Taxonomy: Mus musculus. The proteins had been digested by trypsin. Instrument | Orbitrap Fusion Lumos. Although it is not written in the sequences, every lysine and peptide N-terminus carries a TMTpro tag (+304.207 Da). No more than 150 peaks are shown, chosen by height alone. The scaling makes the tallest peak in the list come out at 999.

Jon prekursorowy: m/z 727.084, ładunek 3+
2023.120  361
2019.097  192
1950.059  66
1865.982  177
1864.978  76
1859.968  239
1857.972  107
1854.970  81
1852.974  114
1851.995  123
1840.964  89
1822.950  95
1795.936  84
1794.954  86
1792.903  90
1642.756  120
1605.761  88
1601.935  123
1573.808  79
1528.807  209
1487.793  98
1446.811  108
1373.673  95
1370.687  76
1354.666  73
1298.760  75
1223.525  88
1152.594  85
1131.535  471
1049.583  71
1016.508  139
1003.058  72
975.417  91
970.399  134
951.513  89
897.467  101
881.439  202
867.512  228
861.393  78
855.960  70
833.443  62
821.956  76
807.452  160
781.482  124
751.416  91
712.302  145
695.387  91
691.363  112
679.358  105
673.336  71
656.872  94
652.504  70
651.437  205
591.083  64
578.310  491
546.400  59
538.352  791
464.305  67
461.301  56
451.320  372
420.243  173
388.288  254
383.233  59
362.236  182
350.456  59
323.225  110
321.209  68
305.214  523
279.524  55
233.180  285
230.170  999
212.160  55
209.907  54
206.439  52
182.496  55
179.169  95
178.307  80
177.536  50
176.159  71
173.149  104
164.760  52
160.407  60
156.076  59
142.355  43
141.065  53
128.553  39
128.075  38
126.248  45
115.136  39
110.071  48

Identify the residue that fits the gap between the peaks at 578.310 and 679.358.
Gap of 101.048 observed, consistent with residue mass 101.048 for threonine (T).

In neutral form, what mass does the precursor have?
2178.230 Da, obtained as 3 × (m/z − 1.00728).

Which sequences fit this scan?
GTDTSNKSEISK (0.99)

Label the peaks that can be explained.
m/z 305.214: intact tag
m/z 362.236: b1
m/z 451.320: y1
m/z 538.352: y2
m/z 578.310: b3
m/z 651.437: y3
m/z 656.872: b7(2+)
m/z 679.358: b4
m/z 855.960: b11-H2O(2+)
m/z 867.512: y5
m/z 1528.807: b9
m/z 1601.935: y9

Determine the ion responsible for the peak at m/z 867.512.
It is y5 at m/z 867.512: the last 5 residues (SEISK), charge 1+.